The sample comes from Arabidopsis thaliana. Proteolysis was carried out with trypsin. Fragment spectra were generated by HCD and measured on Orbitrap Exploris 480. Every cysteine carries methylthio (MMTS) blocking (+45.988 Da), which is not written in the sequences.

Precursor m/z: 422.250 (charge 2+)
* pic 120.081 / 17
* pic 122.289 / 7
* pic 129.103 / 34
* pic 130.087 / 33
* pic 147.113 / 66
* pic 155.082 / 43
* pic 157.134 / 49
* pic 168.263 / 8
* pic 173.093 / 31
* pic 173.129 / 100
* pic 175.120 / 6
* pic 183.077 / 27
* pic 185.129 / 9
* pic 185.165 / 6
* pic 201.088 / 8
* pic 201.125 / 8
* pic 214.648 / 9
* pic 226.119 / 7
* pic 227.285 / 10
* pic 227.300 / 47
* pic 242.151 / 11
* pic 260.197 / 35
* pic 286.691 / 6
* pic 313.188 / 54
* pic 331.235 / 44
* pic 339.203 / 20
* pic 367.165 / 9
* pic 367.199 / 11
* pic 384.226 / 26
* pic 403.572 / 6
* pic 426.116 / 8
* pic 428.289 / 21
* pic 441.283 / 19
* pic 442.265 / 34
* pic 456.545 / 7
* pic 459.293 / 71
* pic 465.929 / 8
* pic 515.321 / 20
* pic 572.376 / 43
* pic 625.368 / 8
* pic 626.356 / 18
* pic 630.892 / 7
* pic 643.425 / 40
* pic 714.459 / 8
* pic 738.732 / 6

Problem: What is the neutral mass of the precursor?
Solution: Taking the proton mass 1.00728 off the m/z and then multiplying by 2 gives 842.485 Da.

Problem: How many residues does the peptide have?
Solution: 8 residues.

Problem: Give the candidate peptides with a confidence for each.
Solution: EAAIQAIK, high

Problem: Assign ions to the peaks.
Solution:
ion	m/z
y1 +K	147.113
y2 +I	260.197
y3 +A	331.235
y4 +Q	459.293
y5 +I	572.376
y5++	286.691
y6 +A	643.425
y7 +A	714.459
b2 +EA	201.088
y1-H2O	129.103
y1-NH3	130.087
y4-H2O	441.283
y4-NH3	442.265
b2-H2O	183.077
b4-H2O	367.199
a2	173.093
internal AI-CO	157.134
internal AI	185.129
internal IQ	242.151
internal AIQ	313.188
internal AAIQ	384.226

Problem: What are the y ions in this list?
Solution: y1, y2, y3, y4, y5, y6 and y7.